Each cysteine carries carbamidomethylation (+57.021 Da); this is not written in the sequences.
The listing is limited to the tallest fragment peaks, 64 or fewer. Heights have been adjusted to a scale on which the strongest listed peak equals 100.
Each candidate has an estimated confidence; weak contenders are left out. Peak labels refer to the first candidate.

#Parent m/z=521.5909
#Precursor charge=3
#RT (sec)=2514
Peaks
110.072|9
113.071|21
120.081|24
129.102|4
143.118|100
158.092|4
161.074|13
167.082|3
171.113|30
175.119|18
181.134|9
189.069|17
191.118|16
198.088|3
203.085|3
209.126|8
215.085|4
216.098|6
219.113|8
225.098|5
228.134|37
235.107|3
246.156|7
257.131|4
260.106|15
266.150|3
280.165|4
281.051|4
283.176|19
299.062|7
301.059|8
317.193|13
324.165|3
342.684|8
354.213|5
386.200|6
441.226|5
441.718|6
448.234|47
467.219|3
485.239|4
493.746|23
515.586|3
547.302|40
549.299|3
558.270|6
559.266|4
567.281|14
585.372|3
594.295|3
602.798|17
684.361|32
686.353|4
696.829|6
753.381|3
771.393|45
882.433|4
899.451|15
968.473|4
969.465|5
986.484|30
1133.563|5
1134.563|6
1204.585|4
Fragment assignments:
110.07  immonium H
120.08  immonium F
143.12  a2
158.09  y1-NH3
161.07  internal-GM-CO
171.11  b2
175.12  y1
189.07  internal-GM
191.12  internal-AF-CO
198.09  internal-SQ-H2O
203.09  internal-MA
216.10  internal-SQ
219.11  internal-AF
225.10  internal-SH
228.13  b3
235.11  internal-FS
246.16  y2
260.11  internal-GMA
317.19  y3
324.17  internal-SHV
342.68  y6++
386.20  y7++
441.23  y8-H2O++
441.72  y8-NH3++
448.23  y4
493.75  y9++
515.59  precursor-H2O+++
547.30  y5
558.27  b11++
559.27  b6-H2O
567.28  y10++
602.80  y11++
684.36  y6
696.83  y13++
771.39  y7
882.43  y8-NH3
899.45  y8
968.47  y9-H2O
969.47  y9-NH3
986.48  y9
1204.59  y11
Peptide call: GLGMAFSQSHVMAAR
Estimated probability: 99%
PTMs: none
Elemental formula: C66H107N21O19S2
Monoisotopic mass: 1561.7494 Da
Precursor mass error: +1.0 ppm
Share of listed intensity explained: 83%
Bonds covered: 13 of 14
From protein: Metallophosphoesterase domain-containing protein 1 (MPPED1, O15442)
Taxon: Homo sapiens
Observed mass: 1561.751 Da

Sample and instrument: The sample under study is from Homo sapiens. The fragments were produced by HCD.